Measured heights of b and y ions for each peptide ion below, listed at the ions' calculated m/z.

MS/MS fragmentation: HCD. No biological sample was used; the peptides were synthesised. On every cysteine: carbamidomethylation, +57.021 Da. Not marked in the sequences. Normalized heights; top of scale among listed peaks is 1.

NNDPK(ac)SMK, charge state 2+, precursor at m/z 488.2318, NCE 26
147.113  0.19 y1 / 229.093  0.34 b2 /
278.153  0.07 y2 / 316.675  0.13 y5 2+ /
344.120  0.17 b3 / 365.185  0.24 y3 /
374.189  0.02 y6 2+ / 431.210  0.06 y7 2+ /
535.291  0.07 y4 / 611.278  0.02 b5 /
632.344  1.00 y5 / 747.371  0.48 y6 /
861.413  0.09 y7

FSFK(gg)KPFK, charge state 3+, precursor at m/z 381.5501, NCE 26
147.113  0.15 y1 / 196.121  0.03 y3 2+ /
235.108  0.18 b2 / 294.181  0.07 y2 /
381.237  0.10 y5 2+ / 391.234  0.29 y3 /
454.771  0.38 y6 2+ / 498.287  1.00 y7 2+ /
519.329  0.16 y4 / 624.314  0.01 b4 /
761.467  0.16 y5 / 849.462  0.04 b6

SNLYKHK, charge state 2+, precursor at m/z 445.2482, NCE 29
147.113  0.21 y1 / 202.082  1.00 b2 /
284.172  0.52 y2 / 315.166  0.24 b3 /
344.711  0.09 y5 2+ / 401.732  0.12 y6 2+ /
412.267  0.15 y3 / 478.230  0.05 b4 /
575.330  0.47 y4 / 688.414  0.43 y5 /
743.383  0.02 b6 / 802.457  0.03 y6

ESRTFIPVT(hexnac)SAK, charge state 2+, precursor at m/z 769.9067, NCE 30
147.113  0.35 y1 / 218.150  0.31 y2 /
305.182  0.35 y3 / 373.183  0.04 b3 /
416.222  0.22 b7 2+ / 465.756  0.10 b8 2+ /
621.299  0.04 b5 / 705.385  0.03 y11 2+ /
734.383  1.00 b6 / 805.430  0.08 y6 /
930.504  0.42 b8